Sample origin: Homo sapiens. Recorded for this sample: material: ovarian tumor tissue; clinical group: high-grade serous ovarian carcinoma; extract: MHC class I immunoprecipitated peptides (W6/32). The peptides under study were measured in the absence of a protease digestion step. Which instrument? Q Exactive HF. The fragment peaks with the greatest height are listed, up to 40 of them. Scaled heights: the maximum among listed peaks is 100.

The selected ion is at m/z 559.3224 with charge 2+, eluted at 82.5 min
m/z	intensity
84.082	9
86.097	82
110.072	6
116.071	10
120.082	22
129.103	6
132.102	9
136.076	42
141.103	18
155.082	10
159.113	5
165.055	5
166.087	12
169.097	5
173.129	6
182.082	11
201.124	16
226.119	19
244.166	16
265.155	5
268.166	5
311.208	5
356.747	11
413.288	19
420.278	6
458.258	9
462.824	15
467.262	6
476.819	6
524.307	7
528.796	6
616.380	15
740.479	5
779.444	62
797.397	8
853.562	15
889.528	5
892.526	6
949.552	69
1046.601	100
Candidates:
1. APGLYQRLSL (confidence 99%)
Mods: none
Molecular formula: C51H84N14O14
Calculated mass: 1116.6291 Da
Precursor mass error: +1.0 ppm
Matched intensity: 66%
Bond coverage: 6 of 9
Protein: Methyltransferase-like protein 27 (METTL27, Q8N6F8)
Residues: 108-117
Taxon: Homo sapiens
Precursor neutral mass: 1116.630 Da
Marked peaks: 1046.601 (y9+); 86.097 (imm(L/I)); 949.552 (y8+); 779.444 (y6+); 136.076 (imm(Y)); 226.119 (b3+); 141.103 (a2+); 201.124 (y2-H2O+); 616.380 (y5+); 155.082 (internal PG); 132.102 (y1+); 892.526 (y7+); 268.166 (internal PGL); 169.097 (b2+)